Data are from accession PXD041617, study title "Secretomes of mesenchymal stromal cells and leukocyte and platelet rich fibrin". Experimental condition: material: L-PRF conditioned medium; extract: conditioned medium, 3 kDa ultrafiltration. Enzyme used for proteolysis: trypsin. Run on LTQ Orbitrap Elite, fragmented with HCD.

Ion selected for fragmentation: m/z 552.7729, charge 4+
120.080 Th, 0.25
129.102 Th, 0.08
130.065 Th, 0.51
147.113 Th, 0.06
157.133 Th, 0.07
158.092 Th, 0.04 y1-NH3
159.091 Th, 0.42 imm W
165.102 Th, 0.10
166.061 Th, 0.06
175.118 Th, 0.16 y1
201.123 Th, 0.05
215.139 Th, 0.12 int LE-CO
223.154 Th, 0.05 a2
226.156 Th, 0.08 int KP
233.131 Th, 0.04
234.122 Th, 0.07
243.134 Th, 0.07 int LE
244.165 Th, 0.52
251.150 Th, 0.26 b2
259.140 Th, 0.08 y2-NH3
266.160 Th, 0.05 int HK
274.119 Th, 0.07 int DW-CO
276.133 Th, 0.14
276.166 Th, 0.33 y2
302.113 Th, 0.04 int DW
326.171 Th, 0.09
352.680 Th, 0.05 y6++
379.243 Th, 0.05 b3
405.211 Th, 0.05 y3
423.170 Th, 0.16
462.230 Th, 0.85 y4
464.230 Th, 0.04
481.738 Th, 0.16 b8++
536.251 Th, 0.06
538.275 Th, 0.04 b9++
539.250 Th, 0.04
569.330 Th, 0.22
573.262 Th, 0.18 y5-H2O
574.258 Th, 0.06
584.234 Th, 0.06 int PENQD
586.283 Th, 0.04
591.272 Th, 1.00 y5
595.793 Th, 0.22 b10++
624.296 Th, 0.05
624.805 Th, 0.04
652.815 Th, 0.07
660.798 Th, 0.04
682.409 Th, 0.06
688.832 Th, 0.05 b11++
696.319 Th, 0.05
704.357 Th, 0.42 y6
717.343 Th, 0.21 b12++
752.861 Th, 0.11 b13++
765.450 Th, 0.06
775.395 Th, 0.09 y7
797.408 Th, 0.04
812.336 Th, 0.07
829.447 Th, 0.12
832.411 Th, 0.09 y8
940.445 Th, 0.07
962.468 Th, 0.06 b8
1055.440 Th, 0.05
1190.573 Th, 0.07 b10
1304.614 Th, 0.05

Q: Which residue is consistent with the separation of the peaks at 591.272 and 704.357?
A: The distance between the peaks is 113.085, which fits the residue mass of leucine or isoleucine (L/I), 113.084.

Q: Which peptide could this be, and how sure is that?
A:
1) LHKPENQDIDWGALEGETR, almost certain, 99%

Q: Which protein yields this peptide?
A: Plastin-2 (LCP1, P13796), residues 377 to 395.

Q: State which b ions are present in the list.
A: b2, b3, b8, b9, b10, b11, b12 and b13.

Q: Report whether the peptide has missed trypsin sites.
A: No site was missed.